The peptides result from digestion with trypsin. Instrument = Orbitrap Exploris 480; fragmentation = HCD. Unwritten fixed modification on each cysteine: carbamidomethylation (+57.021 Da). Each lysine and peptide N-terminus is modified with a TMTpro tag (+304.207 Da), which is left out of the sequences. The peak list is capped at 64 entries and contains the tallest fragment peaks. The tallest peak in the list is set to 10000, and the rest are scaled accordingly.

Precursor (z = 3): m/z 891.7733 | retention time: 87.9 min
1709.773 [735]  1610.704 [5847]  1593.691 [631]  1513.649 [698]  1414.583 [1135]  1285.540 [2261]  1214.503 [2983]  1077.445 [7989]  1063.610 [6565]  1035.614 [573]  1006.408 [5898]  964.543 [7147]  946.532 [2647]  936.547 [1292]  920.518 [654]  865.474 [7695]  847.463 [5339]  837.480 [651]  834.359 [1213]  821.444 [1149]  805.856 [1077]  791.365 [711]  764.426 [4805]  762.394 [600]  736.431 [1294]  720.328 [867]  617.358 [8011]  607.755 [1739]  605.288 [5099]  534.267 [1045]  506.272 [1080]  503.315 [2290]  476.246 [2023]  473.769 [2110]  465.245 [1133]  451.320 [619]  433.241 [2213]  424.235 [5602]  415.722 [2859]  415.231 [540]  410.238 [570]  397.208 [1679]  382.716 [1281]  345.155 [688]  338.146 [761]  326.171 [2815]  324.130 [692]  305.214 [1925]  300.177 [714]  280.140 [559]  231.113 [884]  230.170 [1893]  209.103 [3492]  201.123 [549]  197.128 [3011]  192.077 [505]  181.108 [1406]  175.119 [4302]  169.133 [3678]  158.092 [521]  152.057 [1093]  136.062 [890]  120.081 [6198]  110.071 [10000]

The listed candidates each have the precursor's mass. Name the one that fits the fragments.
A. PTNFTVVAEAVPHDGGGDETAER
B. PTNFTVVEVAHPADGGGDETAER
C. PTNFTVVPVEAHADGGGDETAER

C fits best.

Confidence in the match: very high, 99%
Fragment annotation: {"110.071": "immonium H", "120.081": "immonium F", "158.092": "y1-NH3", "169.133": "int VP-CO", "175.119": "y1", "181.108": "int AH-CO", "197.128": "int VP", "201.123": "int TV", "209.103": "int AH", "280.140": "int AHA", "305.214": "intact tag", "324.130": "int HAD", "326.171": "int PVE", "338.146": "int EAH", "397.208": "int PVEA", "476.246": "y4", "503.315": "b2", "534.267": "int PVEAH", "605.288": "y5", "607.755": "y12++", "617.358": "b3", "736.431": "a4", "764.426": "b4", "805.856": "y16++", "834.359": "y8", "837.480": "a5", "847.463": "b5-H2O", "865.474": "b5", "936.547": "a6", "946.532": "b6-H2O", "964.543": "b6", "1006.408": "y10", "1035.614": "a7", "1063.610": "b7", "1077.445": "y11", "1214.503": "y12", "1285.540": "y13", "1414.583": "y14", "1513.649": "y15", "1593.691": "y16-NH3", "1610.704": "y16", "1709.773": "y17"}